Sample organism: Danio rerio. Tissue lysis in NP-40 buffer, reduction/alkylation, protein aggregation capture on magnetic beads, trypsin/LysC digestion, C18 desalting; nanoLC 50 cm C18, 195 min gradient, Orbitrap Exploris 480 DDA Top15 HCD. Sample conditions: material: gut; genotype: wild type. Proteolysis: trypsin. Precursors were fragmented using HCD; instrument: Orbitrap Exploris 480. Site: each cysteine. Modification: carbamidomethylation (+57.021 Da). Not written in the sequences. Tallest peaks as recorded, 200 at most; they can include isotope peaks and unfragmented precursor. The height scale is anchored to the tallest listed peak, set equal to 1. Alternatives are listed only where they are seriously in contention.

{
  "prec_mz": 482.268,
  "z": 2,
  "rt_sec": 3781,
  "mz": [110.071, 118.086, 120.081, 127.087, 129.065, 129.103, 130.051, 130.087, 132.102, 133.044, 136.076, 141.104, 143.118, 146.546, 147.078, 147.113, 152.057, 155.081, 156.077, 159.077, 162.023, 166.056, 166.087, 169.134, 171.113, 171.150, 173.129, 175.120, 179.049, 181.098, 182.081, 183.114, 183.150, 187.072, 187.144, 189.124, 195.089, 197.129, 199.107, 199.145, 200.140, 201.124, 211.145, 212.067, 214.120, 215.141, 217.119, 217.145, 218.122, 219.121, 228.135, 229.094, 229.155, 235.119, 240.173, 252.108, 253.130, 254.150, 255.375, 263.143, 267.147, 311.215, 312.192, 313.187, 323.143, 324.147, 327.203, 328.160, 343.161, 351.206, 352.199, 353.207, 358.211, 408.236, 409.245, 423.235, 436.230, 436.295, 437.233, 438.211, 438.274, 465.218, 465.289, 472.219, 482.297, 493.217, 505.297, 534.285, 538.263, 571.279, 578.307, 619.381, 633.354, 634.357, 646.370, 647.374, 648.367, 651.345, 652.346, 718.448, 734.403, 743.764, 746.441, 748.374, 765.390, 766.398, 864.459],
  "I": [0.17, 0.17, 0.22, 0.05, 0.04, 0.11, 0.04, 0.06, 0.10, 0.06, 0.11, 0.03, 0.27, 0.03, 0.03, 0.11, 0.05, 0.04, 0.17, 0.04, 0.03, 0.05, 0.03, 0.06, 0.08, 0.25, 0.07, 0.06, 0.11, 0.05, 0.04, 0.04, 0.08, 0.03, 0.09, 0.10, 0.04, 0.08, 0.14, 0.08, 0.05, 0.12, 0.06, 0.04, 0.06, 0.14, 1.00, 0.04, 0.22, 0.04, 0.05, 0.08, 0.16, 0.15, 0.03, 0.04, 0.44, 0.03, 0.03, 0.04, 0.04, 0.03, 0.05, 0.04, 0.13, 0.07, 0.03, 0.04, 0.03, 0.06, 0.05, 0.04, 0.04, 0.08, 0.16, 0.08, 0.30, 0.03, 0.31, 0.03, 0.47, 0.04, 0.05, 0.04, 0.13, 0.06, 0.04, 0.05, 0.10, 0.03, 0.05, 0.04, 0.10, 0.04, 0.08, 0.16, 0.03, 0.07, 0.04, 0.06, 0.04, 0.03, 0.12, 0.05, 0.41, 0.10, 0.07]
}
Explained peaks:
immonium F 120.081
a2 171.150
y1 175.120
b2 199.145
b3 313.187
b4-NH3 409.245
y3 423.235
y4 538.263
y5 651.345
y5 iso1 652.346
y6 765.390
y6 iso1 766.398
y7 864.459
Putative IDs:
* VVNIDFTR [85%]
Modifications: none | Molecular formula: C43H70N12O13 | Matched intensity: 16% | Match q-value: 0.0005 | Organism: Danio rerio | Measured neutral mass: 962.521 Da | Termini: one end was not made by the enzyme | Order not fixed by the main ion series: F6-T7